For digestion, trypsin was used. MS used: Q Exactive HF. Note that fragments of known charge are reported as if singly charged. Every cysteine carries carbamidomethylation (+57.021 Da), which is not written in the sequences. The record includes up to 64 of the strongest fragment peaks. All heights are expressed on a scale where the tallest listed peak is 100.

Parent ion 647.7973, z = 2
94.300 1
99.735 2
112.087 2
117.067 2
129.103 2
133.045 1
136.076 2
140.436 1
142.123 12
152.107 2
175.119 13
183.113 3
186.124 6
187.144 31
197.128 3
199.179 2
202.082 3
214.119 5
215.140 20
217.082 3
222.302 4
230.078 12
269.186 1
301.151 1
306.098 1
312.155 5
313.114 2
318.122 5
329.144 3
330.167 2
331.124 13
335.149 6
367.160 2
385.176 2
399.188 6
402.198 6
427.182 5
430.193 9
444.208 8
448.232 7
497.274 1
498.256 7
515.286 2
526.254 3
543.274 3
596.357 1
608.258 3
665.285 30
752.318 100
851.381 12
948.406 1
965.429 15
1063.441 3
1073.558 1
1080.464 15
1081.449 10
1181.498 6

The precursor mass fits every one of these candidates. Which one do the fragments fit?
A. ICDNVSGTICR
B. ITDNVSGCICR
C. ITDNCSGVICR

Answer: B
Matched ions (b and y): 4 for A, 14 for B and 10 for C.

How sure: secure
Assignments: 112.087 is imm. R-NH3, 175.119 is y1, 186.124 is int. NV-CO, 187.144 is a2, 197.128 is b2-H2O, 202.082 is int. DN-CO, 214.119 is int. NV, 215.140 is b2, 217.082 is int. TD, 230.078 is int. DN, 301.151 is int. NVS, 312.155 is b3-H2O, 313.114 is int. TDN-H2O, 318.122 is y2-NH3, 329.144 is int. DNV, 330.167 is b3, 331.124 is int. TDN, 335.149 is y2, 427.182 is b4-NH3, 430.193 is int. TDNV, 444.208 is b4, 448.232 is y3, 526.254 is b5-NH3, 543.274 is b5, 608.258 is y4, 665.285 is y5, 752.318 is y6, 851.381 is y7, 948.406 is y8-NH3, 965.429 is y8, 1063.441 is y9-NH3, 1080.464 is y9, 1181.498 is y10